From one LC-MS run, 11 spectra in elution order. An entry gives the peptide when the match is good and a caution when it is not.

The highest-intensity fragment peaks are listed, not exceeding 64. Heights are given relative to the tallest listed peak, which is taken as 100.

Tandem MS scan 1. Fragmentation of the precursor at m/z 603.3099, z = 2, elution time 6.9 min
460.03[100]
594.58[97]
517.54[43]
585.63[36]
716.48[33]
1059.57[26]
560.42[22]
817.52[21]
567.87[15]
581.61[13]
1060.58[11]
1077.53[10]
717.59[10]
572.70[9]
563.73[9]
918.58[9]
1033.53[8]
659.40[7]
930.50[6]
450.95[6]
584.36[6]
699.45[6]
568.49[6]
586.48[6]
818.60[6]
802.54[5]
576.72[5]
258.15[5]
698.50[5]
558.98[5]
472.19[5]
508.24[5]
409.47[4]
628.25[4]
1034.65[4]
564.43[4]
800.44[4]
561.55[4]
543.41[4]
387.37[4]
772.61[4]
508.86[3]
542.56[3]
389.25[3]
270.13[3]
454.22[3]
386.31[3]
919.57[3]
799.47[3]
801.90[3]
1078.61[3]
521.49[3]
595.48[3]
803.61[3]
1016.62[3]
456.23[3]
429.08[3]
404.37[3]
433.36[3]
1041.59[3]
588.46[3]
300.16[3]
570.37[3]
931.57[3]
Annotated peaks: 404.37 y_3; 560.42 y_4; 659.40 y_5; 716.48 y_6; 817.52 y_7; 918.58 y_8; 460.03 y_8²⁺; 1033.53 y_9; 517.54 y_9²⁺; 567.87 y_10²⁺; 389.25 b_4; 802.54 b_8; 930.50 b_9; 1059.57 b_10; 386.31 y_3-H2O; 543.41 y_4-NH3; 698.50 y_6-H2O; 699.45 y_6-NH3; 799.47 y_7-H2O; 800.44 y_7-NH3; 1016.62 y_9-NH3; 270.13 b_3-H2O; 472.19 b_5-H2O; 628.25 b_7-H2O; 1041.59 b_10-H2O; 594.58 precursor-H2O²⁺; 561.55 y_4 iso1; 717.59 y_6 iso1; 803.61 b_8 iso1; 818.60 y_7 iso1; 919.57 y_8 iso1; 931.57 b_9 iso1; 1034.65 y_9 iso1; 1060.58 b_10 iso1
Matches: {"ATDTTGVRQEK": "almost certain, 99%"}

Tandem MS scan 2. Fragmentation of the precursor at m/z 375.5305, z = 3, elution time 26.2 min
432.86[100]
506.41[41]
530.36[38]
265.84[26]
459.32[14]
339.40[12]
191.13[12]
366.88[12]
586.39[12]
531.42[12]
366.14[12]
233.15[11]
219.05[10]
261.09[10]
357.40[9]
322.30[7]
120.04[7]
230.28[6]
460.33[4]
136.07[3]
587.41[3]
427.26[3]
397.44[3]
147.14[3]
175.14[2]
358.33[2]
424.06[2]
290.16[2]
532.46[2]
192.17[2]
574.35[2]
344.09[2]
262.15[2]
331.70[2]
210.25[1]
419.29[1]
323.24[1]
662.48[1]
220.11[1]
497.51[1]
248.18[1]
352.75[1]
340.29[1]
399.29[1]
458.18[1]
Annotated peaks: 147.14 y_1; 432.86 y_8²⁺; 506.41 y_9²⁺; 261.09 b_2; 265.84 y_5-H2O²⁺; 233.15 a_2; 120.04 imm. F
Matches: {"IFAMNESGKK": "almost certain, 99%"}

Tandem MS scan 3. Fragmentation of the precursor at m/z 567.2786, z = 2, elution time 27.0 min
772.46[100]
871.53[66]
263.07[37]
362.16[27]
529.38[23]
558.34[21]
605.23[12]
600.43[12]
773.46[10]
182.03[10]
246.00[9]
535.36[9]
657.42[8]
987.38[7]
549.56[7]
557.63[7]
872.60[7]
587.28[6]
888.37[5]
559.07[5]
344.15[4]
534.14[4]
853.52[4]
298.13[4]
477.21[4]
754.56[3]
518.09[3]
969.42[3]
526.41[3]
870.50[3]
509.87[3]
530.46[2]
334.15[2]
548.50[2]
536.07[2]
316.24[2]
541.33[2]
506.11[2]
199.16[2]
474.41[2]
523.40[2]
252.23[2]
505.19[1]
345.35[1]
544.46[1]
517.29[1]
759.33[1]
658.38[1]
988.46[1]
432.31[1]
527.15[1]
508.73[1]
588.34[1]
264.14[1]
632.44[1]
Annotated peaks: 432.31 y_4; 529.38 y_5; 600.43 y_6; 657.42 y_7; 772.46 y_8; 871.53 y_9; 509.87 y_10²⁺; 263.07 b_2; 362.16 b_3; 477.21 b_4; 534.14 b_5; 605.23 b_6; 888.37 b_9; 987.38 b_10; 754.56 y_8-H2O; 853.52 y_9-H2O; 344.15 b_3-H2O; 587.28 b_6-H2O; 870.50 b_9-H2O; 969.42 b_10-H2O; 334.15 a_3; 558.34 precursor-H2O²⁺; 530.46 y_5 iso1; 588.34 b_6-H2O iso1; 658.38 y_7 iso1; 773.46 y_8 iso1; 872.60 y_9 iso1; 988.46 b_10 iso1
Matches: {"DM(+15.99)VDGAPSVVK": "almost certain, 99%"}

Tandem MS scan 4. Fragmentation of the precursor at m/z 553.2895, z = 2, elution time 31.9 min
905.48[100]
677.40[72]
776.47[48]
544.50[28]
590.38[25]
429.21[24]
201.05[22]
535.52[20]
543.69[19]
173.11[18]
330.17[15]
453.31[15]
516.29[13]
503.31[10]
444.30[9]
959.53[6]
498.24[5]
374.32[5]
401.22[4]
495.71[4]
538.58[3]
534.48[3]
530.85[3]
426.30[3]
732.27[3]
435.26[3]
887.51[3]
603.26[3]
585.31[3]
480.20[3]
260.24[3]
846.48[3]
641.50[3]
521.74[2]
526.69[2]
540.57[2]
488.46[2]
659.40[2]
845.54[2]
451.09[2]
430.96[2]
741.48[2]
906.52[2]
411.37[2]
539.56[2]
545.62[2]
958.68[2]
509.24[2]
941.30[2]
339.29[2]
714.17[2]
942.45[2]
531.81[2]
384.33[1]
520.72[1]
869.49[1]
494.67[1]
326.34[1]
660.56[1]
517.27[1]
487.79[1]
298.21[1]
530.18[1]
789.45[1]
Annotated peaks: 260.24 y_2; 374.32 y_3; 503.31 y_4; 590.38 y_5; 677.40 y_6; 776.47 y_7; 905.48 y_8; 453.31 y_8²⁺; 201.05 b_2; 330.17 b_3; 429.21 b_4; 516.29 b_5; 603.26 b_6; 732.27 b_7; 846.48 b_8; 959.53 b_9; 659.40 y_6-H2O; 887.51 y_8-H2O; 444.30 y_8-H2O²⁺; 498.24 b_5-H2O; 585.31 b_6-H2O; 173.11 a_2; 401.22 a_4; 544.50 precursor-H2O²⁺; 517.27 b_5 iso1; 906.52 y_8 iso1
Matches: {"SIEVSSENLK": "almost certain, 99%"}

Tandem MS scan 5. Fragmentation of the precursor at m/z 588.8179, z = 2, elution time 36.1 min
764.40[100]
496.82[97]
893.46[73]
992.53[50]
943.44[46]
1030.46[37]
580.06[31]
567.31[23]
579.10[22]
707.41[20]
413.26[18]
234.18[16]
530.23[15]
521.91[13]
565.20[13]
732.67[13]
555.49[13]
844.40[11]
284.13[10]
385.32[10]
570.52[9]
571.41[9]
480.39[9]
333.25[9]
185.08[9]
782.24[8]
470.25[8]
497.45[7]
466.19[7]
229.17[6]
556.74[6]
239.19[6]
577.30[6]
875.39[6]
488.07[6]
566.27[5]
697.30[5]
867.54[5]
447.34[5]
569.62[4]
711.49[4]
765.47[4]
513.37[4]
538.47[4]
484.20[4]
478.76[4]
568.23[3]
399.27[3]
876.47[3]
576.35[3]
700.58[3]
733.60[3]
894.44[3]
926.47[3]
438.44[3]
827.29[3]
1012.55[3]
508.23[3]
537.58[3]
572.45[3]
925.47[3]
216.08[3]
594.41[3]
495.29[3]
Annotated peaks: 234.18 y_2; 333.25 y_3; 480.39 y_4; 594.41 y_5; 707.41 y_6; 764.40 y_7; 893.46 y_8; 447.34 y_8²⁺; 992.53 y_9; 496.82 y_9²⁺; 185.08 b_2; 284.13 b_3; 413.26 b_4; 470.25 b_5; 697.30 b_7; 844.40 b_8; 943.44 b_9; 1030.46 b_10; 216.08 y_2-H2O; 576.35 y_5-H2O; 577.30 y_5-NH3; 875.39 y_8-H2O; 925.47 b_9-H2O; 926.47 b_9-NH3; 1012.55 b_10-H2O; 385.32 a_4; 580.06 precursor-H2O²⁺; 765.47 y_7 iso1; 894.44 y_8 iso1
Matches: {"AIVEGINM(+15.99)VSK": "almost certain, 99%"}

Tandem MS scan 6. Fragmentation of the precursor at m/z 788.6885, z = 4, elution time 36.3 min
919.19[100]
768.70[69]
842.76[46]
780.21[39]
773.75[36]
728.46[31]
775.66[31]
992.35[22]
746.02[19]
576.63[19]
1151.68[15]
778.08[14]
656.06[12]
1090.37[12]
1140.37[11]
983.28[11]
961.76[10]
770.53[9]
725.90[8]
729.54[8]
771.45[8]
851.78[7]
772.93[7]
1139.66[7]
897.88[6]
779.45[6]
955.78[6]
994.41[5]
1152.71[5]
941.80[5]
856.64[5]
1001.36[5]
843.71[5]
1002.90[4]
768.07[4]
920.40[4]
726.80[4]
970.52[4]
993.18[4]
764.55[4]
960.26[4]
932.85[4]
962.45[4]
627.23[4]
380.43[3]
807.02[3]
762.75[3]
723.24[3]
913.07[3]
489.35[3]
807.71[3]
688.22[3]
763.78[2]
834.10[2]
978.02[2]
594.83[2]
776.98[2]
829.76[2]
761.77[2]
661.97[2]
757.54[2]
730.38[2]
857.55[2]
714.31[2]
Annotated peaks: 489.35 y_5; 728.46 y_8; 856.64 y_9; 1151.68 y_12; 576.63 y_12²⁺; 725.90 y_15²⁺; 919.19 y_28³⁺; 961.76 y_29³⁺; 764.55 b_8; 780.21 b_15²⁺; 1090.37 b_22-H2O²⁺; 729.54 y_8 iso1; 857.55 y_9 iso1; 1152.71 y_12 iso1
Matches: {"TAPKPAVVRPM(+15.99)PNSPAAPTTPVVKPAAPSTGK": "almost certain, 99%"}

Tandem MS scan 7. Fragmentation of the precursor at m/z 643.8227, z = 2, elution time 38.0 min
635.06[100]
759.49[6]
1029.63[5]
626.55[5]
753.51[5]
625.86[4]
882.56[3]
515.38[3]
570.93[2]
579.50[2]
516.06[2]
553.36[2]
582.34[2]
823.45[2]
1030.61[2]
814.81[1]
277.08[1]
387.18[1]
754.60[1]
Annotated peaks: 553.36 y_4; 753.51 y_6; 882.56 y_7; 1029.63 y_8; 515.38 y_8²⁺; 579.50 y_9²⁺; 387.18 b_3-H2O; 635.06 precursor-H2O²⁺; 754.60 y_6 iso1; 1030.61 y_8 iso1
Matches: {"EQFELSSYKR": "almost certain, 99%"}

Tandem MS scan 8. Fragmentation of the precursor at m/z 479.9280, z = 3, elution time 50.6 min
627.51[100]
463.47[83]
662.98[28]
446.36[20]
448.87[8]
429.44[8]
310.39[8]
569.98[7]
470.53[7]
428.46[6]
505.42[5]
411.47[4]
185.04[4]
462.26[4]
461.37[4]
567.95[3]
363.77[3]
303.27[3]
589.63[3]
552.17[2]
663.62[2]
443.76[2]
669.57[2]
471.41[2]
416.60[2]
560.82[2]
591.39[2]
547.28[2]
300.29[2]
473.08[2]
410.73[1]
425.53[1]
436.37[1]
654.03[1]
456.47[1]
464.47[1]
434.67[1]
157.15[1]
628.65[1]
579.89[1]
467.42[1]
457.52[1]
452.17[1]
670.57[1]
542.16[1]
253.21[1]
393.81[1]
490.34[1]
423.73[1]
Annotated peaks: 589.63 y_5; 448.87 y_8²⁺; 505.42 y_9²⁺; 569.98 y_10²⁺; 627.51 y_11²⁺; 662.98 y_12²⁺; 429.44 b_4
Matches: {"IADELGLHVDTVR": "almost certain, 99%"}

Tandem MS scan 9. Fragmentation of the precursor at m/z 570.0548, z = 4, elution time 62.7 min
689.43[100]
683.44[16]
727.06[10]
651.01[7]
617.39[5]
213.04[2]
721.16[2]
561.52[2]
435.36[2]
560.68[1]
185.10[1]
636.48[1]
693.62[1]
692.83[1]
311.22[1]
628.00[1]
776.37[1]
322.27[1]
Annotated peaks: 689.43 y_20³⁺; 213.04 b_2; 727.06 b_8; 683.44 y_20-NH3³⁺ or y_20-H2O³⁺
Matches: {"VLDTGAAVADKVADKTFDLAEK": "about even, 60%", "something else": "about even, 40%"}

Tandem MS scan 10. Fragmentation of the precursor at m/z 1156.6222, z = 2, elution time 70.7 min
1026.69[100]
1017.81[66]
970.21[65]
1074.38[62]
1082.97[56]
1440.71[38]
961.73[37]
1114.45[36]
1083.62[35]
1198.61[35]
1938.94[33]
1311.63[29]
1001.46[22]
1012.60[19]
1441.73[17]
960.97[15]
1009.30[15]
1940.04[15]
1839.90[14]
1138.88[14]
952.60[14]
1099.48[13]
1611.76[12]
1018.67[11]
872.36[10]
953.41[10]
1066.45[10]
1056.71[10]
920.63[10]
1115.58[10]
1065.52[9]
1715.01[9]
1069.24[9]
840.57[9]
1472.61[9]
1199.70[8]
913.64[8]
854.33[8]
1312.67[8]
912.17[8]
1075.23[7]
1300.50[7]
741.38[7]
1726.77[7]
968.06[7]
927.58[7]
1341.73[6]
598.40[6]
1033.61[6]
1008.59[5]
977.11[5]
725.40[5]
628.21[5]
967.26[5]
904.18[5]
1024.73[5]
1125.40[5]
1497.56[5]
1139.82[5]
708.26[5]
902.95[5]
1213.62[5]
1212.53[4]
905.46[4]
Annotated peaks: 872.36 y_8; 1001.46 y_9; 1114.45 y_10; 1213.62 y_11; 1300.50 y_12; 1472.61 y_14; 1715.01 y_16; 1056.71 y_20²⁺; 598.40 b_6; 840.57 b_8; 1012.60 b_10; 1099.48 b_11; 1198.61 b_12; 1311.63 b_13; 1440.71 b_14; 1611.76 b_16; 1726.77 b_17; 1839.90 b_18; 920.63 b_18²⁺; 1938.94 b_19; 970.21 b_19²⁺; 1026.69 b_20²⁺; 1082.97 b_21²⁺; 854.33 y_8-H2O; 1115.58 y_10 iso1; 1199.70 b_12 iso1; 1312.67 b_13 iso1; 1441.73 b_14 iso1; 1940.04 b_19 iso1
Matches: {"VTAINVNKGDSVLEGNDLVIIE": "almost certain, 99%"}

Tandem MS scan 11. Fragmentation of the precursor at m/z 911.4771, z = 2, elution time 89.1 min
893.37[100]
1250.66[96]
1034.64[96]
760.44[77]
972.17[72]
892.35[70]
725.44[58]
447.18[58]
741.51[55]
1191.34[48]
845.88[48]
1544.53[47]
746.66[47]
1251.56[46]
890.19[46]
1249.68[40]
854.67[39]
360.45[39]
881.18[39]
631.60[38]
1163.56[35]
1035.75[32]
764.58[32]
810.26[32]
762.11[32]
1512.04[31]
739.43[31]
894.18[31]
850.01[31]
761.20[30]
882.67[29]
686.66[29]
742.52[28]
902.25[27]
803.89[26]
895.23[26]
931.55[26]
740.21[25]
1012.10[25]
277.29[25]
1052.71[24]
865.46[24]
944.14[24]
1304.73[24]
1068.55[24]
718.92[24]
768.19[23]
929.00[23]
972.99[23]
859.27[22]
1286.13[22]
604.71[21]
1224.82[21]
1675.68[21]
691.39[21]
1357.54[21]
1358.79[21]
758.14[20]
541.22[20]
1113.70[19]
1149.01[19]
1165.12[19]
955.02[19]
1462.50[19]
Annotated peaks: 360.45 y_3; 447.18 y_4; 631.60 y_6; 760.44 y_7; 1191.34 b_10; 1304.73 b_11; 1462.50 b_13; 1675.68 b_15; 1068.55 y_10-NH3; 931.55 b_8-H2O; 1357.54 b_12-H2O; 902.25 precursor-H2O²⁺
Matches: {"EITDDYIVLEIASNVK": "almost certain, 99%"}

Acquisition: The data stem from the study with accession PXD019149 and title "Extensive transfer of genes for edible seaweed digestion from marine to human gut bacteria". The sample was prepared from Bacteroides thetaiotaomicron. Sample details: strain: 3731. Proteolytic enzyme: trypsin. MS/MS on LTQ Orbitrap Classic, fragmentation by CID. MS2 resolution: low (0.5 m/z tolerance).